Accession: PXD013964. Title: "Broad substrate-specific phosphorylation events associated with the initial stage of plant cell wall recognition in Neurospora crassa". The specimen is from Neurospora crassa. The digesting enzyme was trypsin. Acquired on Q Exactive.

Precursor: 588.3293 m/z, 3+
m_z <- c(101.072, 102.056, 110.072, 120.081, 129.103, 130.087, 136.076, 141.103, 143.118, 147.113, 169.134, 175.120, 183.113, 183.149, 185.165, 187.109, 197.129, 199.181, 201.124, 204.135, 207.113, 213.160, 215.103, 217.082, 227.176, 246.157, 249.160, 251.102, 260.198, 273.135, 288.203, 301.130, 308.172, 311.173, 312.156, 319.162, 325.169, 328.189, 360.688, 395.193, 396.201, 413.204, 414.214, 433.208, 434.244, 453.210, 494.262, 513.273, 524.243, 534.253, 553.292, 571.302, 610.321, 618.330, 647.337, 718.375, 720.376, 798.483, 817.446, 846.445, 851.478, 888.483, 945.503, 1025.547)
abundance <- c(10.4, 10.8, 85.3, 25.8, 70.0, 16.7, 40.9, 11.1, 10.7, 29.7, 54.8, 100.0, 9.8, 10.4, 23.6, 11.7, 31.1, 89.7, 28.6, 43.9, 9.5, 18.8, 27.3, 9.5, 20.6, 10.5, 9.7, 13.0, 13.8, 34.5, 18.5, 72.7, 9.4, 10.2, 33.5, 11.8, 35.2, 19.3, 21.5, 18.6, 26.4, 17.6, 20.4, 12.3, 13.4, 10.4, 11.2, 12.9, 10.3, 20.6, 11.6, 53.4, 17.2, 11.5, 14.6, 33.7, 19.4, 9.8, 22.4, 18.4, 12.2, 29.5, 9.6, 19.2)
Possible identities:
#1 LLPVDTVHAVALTNDGK [firm, 99%]
Mods: none; Molecular formula: C78H131N21O25; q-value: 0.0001; Source protein: NAD-binding Rossmann fold oxidoreductase (NCU09794, Q7S5Z9); Residues: 238-254; Protein's organism: Neurospora crassa; Residues the ladder does not order: V4-V7
Peak annotations: 110.072 [Imm-H]; 129.103 [y1-H2O]; 130.087 [y1-NH3]; 147.113 [y1]; 187.109 [y2-NH3]; 199.181 [a2]; 204.135 [y2]; 227.176 [b2]; 308.172 [VHA internal]; 312.156 [PVD internal]; 319.162 [y3]; 413.204 [PVDT internal]; 433.208 [y4]; 453.210 [DTVH internal]; 513.273 [y10²⁺]; 534.253 [y5]; 647.337 [y6]; 718.375 [y7]; 720.376 [y14²⁺]; 817.446 [y8]; 888.483 [y9]; 1025.547 [y10]